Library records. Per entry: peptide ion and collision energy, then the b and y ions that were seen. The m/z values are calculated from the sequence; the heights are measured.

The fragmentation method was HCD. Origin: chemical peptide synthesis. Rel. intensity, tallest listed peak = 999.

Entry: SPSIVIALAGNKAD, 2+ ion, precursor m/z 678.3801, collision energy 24
134.045;50[y1] 185.092;210[b2] 205.082;210[y2] 272.124;210[b3]
333.177;130[y3] 385.208;440[b4] 447.220;110[y4] 484.277;889[b5]
504.241;739[y5] 575.278;759[y6] 576.343;410[b12^2] 586.338;20[y12^2]
597.361;500[b6] 611.861;999[b13^2] 634.864;130[y13^2] 668.398;519[b7]
688.362;589[y7] 759.400;819[y8] 781.482;360[b8] 852.519;280[b9]
872.484;829[y9] 909.540;60[b10] 971.552;699[y10] 1023.583;70[b11]
1084.636;80[y11] 1151.678;100[b12] 1171.668;160[y12] 1222.715;20[b13]

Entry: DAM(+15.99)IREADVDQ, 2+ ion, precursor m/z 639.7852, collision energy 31
147.076;909[y1] 187.071;80[b2] 262.103;999[y2] 334.107;150[b3]
361.172;50[y3] 366.671;20[b6^2] 459.703;130[b8^2] 509.237;20[b9^2]
566.751;20[b10^2] 603.292;90[b5] 732.334;120[b6] 803.372;210[b7]
832.380;110[y7] 918.399;899[b8] 945.464;80[y8] 1017.467;559[b9]
1132.494;569[b10]

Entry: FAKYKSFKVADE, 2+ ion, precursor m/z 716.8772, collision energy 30
148.060;290[y1] 219.113;220[b2] 263.087;360[y2] 334.124;200[y3]
347.208;260[b3] 363.203;60[b6^2] 433.193;110[y4] 500.784;160[b8^2]
510.271;639[b4] 543.777;40[y9^2] 550.319;480[b9^2] 561.288;210[y5]
585.837;599[b10^2] 607.824;699[y10^2] 638.366;100[b5] 643.351;999[b11^2]
708.356;310[y6] 725.398;70[b6] 795.388;370[y7] 872.466;100[b7]
923.483;440[y8] 1000.561;140[b8] 1086.547;500[y9] 1099.630;160[b9]
1170.667;50[b10] 1214.642;90[y10]

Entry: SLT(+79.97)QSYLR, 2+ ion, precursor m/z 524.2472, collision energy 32
175.119;250[y1] 201.123;350[b2] 288.203;120[y2] 333.682;20[y5^2]
382.137;70[b3] 451.266;240[y3] 538.298;999[y4] 597.228;10[b5]
666.357;599[y5] 847.371;120[y6]

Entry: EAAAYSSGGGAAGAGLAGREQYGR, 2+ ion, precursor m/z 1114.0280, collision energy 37
175.119;390[y1] 201.087;440[b2] 232.140;169[y2] 272.124;999[b3]
343.161;508[b4] 395.204;203[y3] 506.225;152[b5] 523.262;406[y4]
617.818;135[y12^2] 652.305;322[y5] 653.337;135[y13^2] 688.855;51[y14^2]
717.366;68[y15^2] 745.877;85[y16^2] 774.387;152[y17^2] 808.406;34[y6]
817.903;135[y18^2] 861.419;186[y19^2] 865.427;85[y7] 922.390;34[b11]
936.465;68[y8] 942.951;152[y20^2] 978.470;203[y21^2] 993.427;34[b12]
1013.988;152[y22^2] 1049.507;390[y23^2] 1234.629;68[y12] 1305.666;34[y13]
1547.767;85[y17] 1575.751;68[b19] 1634.799;51[y18] 1704.794;322[b20]
1721.831;51[y19]

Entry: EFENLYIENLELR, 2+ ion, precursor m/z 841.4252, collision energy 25
175.119;80[y1] 277.118;80[b2] 288.203;70[y2] 406.161;50[b3]
417.246;100[y3] 520.204;60[b4] 530.330;60[y4] 633.288;160[b5]
644.373;150[y5] 773.415;430[y6] 796.351;60[b6] 886.499;669[y7]
1049.563;999[y8] 1162.647;140[y9] 1276.690;200[y10] 1405.732;80[y11]